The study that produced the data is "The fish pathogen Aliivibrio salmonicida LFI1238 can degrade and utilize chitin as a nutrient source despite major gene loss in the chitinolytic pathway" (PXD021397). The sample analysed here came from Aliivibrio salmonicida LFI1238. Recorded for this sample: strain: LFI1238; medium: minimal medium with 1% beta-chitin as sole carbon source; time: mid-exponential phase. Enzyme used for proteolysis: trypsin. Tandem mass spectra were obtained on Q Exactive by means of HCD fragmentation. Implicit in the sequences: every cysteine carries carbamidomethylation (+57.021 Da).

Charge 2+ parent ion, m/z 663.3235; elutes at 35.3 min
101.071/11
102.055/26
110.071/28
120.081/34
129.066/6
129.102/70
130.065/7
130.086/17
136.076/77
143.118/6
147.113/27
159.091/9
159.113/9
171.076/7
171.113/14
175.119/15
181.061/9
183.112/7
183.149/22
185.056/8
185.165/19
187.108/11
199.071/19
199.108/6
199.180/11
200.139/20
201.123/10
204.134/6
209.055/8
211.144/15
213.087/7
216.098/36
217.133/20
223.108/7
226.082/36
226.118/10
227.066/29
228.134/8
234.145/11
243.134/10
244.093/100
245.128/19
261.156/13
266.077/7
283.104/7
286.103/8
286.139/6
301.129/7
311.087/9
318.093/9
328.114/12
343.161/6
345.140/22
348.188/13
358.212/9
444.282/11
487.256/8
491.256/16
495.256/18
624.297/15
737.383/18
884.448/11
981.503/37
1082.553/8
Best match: NETPFLEFSNK
Conf.: 99%
Lower-ranked matches: none in contention
Modifications: none
Order not shown by the fragments: N1-E2
Annotation: 102.055 = imm(E) | 120.081 = imm(F) | 129.102 = y1-H2O | 130.086 = y1-NH3 | 147.113 = y1 | 171.113 = internal-TP-CO | 199.108 = internal-TP | 216.098 = a2 | 217.133 = internal-PF-CO | 226.082 = b2-H2O | 227.066 = b2-NH3 | 243.134 = internal-LE | 244.093 = b2 | 245.128 = internal-PF | 261.156 = y2 | 328.114 = b3-NH3 | 345.140 = b3 | 348.188 = y3 | 358.212 = internal-PFL | 487.256 = internal-PFLE | 491.256 = y8^2+ | 495.256 = y4 | 624.297 = y5 | 737.383 = y6 | 884.448 = y7 | 981.503 = y8 | 1082.553 = y9